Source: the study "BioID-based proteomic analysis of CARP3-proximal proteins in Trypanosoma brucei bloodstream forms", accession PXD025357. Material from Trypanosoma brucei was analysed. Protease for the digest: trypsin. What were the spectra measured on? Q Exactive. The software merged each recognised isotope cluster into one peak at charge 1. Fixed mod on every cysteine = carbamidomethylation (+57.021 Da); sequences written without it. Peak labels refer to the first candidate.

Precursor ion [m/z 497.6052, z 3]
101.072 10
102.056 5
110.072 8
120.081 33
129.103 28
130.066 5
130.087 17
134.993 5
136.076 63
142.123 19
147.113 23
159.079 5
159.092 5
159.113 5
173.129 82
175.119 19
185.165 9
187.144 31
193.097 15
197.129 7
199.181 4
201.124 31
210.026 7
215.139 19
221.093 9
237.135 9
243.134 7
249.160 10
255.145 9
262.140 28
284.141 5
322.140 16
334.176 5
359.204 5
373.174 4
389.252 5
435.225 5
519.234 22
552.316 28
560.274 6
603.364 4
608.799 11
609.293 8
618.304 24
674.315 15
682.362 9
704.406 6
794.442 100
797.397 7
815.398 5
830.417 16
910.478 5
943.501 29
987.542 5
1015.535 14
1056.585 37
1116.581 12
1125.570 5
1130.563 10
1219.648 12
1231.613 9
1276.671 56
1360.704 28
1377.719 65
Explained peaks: 102.056: immonium E | 129.103: y1-H2O | 130.087: y1-NH3 | 136.076: immonium Y | 147.113: y1 | 159.092: immonium W | 187.144: a2 | 193.097: int. GY-CO | 197.129: b2-H2O | 215.139: b2 | 221.093: int. GY | 262.140: y2 | 284.141: int. PW | 322.140: int. TGY | 334.176: int. GYL | 373.174: y3-H2O | 435.225: b4 | 674.315: y5 | 830.417: y6 | 943.501: y7 | 1056.585: y8 | 1219.648: y9 | 1276.671: y10 | 1377.719: y11
Peptide matches:
- ITGYLIRPWEDK	99%
Mass error: +0.6 ppm
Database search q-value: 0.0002
Protein's organism: Trypanosoma brucei
Neutral mass: 1489.794 Da